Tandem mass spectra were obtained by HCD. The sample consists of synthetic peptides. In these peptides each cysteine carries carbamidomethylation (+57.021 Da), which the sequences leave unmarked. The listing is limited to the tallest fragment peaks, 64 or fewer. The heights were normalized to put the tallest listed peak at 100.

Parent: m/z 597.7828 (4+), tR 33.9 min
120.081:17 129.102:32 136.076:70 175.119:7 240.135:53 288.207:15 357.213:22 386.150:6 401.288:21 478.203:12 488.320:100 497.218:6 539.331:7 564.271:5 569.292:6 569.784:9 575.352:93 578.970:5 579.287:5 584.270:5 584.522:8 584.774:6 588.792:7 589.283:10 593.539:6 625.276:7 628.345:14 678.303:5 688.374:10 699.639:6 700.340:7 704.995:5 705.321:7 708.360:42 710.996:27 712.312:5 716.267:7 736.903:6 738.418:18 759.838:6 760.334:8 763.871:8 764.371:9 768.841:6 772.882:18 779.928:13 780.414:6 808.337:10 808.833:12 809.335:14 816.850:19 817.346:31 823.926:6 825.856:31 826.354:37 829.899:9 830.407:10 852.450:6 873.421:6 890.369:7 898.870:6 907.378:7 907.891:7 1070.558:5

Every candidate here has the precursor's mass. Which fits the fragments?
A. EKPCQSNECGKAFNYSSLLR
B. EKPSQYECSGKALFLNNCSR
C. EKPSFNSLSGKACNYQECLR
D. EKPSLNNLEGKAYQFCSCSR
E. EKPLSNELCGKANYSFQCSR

Option A. b and y ions matched to peaks: 17 for A, 3 for B, 4 for C, 2 for D and 2 for E.

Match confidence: 99%
Matched peaks:
488.320 → y_4
575.352 → y_5
136.076 → imm. Y
240.135 → b_2-H2O
708.360 → y_12++
826.354 → b_7-H2O
825.856 → b_14++
817.346 → b_14-NH3++
710.996 → y_18+++
401.288 → y_3
816.850 → b_14-H2O++
772.882 → y_13++
738.418 → y_6
120.081 → imm. F
288.207 → y_2
628.345 → y_11++
478.203 → b_8-H2O++
830.407 → y_14++ iso1
764.371 → y_13-NH3++
829.899 → y_14++
763.871 → y_13-H2O++
907.378 → b_15++
716.267 → int. PCQSNE
625.276 → b_5-H2O
175.119 → y_1
873.421 → y_15++
386.150 → int. PCQ
768.841 → b_13++
898.870 → b_15-NH3++
497.218 → b_4-H2O
852.450 → y_7
712.312 → b_6-H2O
1070.558 → y_9